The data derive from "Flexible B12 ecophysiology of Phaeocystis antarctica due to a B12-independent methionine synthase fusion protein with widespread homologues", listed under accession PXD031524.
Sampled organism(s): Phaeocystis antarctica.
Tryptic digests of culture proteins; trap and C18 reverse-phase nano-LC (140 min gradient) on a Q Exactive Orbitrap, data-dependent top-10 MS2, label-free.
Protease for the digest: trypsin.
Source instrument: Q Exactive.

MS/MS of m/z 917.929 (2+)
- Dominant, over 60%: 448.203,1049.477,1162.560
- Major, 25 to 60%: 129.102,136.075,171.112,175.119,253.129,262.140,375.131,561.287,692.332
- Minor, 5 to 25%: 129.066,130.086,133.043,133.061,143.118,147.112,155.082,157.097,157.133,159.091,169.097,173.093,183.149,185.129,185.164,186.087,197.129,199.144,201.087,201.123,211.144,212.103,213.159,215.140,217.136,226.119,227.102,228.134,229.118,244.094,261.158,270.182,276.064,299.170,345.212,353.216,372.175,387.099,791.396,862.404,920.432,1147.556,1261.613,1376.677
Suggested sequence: LGQC(cam)DVIEEVMIGEDK (confident)
Mods: carbamidomethylation on C4
Calculated mass: 1833.8489 Da
Matched intensity: 61%
Bond coverage: 12 of 15
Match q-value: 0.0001
Protein match: CCT-beta (PANT1444_LOCUS19259, A0A7S0NE50)
Taxon: Phaeocystis antarctica
Precursor neutral mass: 1833.843 Da
Residues the ladder does not order: L1-G2, D5-V6, G13-E14
Matched peaks: y_4 = 448.20; y_10 = 1162.56; y_9 = 1049.48; y_5 = 561.29; y_1-18 = 129.10; y_6 = 692.33; b_2 = 171.11; internal C(cam)DV = 375.13; y_2 = 262.14; internal C(cam)D = 276.06; y_12 = 1376.68; internal VI = 213.16; y_7 = 791.40; b_3 = 299.17; internal IEE = 372.18; y_1 = 147.11; y_1-17 = 130.09; y_8 = 920.43; internal GQ = 186.09; imm C(cam) = 133.04; internal VI-28 = 185.16; internal EV = 229.12; a_2 = 143.12; internal EV-28 = 201.12